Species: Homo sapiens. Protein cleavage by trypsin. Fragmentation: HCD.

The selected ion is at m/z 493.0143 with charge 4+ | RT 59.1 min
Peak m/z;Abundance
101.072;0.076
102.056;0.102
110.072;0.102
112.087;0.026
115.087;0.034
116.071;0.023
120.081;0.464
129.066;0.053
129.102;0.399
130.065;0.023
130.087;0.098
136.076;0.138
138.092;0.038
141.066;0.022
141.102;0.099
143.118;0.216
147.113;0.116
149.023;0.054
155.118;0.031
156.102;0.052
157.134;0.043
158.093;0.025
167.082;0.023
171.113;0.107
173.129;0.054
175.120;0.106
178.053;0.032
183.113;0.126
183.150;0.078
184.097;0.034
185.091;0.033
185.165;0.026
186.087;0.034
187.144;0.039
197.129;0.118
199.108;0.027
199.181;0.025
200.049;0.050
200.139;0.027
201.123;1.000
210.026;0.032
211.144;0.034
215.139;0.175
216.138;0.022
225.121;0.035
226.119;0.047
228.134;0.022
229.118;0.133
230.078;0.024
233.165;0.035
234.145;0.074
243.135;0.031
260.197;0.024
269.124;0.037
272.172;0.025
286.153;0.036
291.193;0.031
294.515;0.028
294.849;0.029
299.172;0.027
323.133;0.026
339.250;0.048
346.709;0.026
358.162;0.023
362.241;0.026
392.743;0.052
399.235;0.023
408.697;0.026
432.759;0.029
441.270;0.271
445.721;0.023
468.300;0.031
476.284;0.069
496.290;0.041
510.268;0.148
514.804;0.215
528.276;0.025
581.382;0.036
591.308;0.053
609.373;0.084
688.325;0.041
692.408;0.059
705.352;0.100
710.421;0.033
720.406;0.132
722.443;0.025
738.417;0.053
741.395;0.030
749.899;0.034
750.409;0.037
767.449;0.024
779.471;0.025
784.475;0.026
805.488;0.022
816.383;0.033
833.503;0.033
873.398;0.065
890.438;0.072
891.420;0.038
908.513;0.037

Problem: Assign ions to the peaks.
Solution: 147.113 y1 +K | 234.145 y2 +S | 362.241 y3 +K | 476.284 y4 +N | 591.308 y5 +D | 705.352 y6 +N | 890.438 y8 +GQ | 445.721 y8^2 | 749.899 y13^2 | 229.118 b2 +DL | 358.162 b3 +E | 129.102 y1-18 | 130.087 y1-17 | 216.138 y2-18 | 688.325 y6-17 | 816.383 y7-17 | 408.697 y7-17^2 | 741.395 y13-17^2 | 201.123 a2 | 299.172 internal LGQ | 399.235 internal IER | 496.290 internal IERP | 528.276 internal EIER | 101.072 imm(Q) | 102.056 imm(E) | 112.087 imm(R-17)

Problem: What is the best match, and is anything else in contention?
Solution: DLEIERPILGQNDNKSK
Reliability: 99%
Also possible: -

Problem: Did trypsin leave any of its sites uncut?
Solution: 1, located after K15.

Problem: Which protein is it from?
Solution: Protein NDRG3 (NDRG3, Q9UGV2), residues 234 to 250.

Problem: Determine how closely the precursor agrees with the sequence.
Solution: By calculation the m/z is 493.0142, which means an error of +0.2 ppm.

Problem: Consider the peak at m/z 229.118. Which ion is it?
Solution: Peak at m/z 229.118, assigned b2: the first 2 residues (DL), charge 1+.